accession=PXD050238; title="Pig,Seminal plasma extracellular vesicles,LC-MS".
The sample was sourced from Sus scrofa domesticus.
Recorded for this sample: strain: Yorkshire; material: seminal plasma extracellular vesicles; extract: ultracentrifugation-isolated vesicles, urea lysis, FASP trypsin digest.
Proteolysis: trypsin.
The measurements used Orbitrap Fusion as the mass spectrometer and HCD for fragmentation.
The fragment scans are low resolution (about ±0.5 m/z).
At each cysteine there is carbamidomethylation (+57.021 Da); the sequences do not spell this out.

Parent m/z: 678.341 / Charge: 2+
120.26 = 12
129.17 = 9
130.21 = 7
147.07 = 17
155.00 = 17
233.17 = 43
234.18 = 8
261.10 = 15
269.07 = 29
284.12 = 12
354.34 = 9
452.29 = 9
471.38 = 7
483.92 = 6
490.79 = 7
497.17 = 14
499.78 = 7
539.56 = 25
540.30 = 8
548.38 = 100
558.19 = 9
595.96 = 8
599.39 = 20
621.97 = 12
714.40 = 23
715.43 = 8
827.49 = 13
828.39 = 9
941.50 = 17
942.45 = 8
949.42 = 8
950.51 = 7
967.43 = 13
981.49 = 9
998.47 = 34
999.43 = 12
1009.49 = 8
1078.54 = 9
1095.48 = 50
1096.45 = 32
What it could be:
  IFPGNLDNNSHK	high
Chemical formula: C59H90N18O19
Explained intensity: 74%
Backbone bonds with an ion: 9 of 11
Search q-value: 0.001
Residues the ladder does not order: N8-S10
Fragment ions:
120.26 = 12 = F immonium
129.17 = 9 = y1-H2O
130.21 = 7 = ?
147.07 = 17 = y1
155.00 = 17 = ?
233.17 = 43 = a2
234.18 = 8 = ?
261.10 = 15 = b2
269.07 = 29 = ?
284.12 = 12 = y2
354.34 = 9 = ?
452.29 = 9 = ?
471.38 = 7 = y8²⁺
483.92 = 6 = ?
490.79 = 7 = y9-H2O²⁺
497.17 = 14 = ?
499.78 = 7 = y9²⁺
539.56 = 25 = ?
540.30 = 8 = ?
548.38 = 100 = y10²⁺
558.19 = 9 = ?
595.96 = 8 = ?
599.39 = 20 = y5
621.97 = 12 = y11²⁺
714.40 = 23 = y6
715.43 = 8 = y6 iso1
827.49 = 13 = y7
828.39 = 9 = y7 iso1
941.50 = 17 = y8
942.45 = 8 = y8 iso1
949.42 = 8 = ?
950.51 = 7 = ?
967.43 = 13 = b9-H2O
981.49 = 9 = y9-NH3
998.47 = 34 = y9
999.43 = 12 = y9 iso1
1009.49 = 8 = ?
1078.54 = 9 = y10-NH3
1095.48 = 50 = y10
1096.45 = 32 = y10 iso1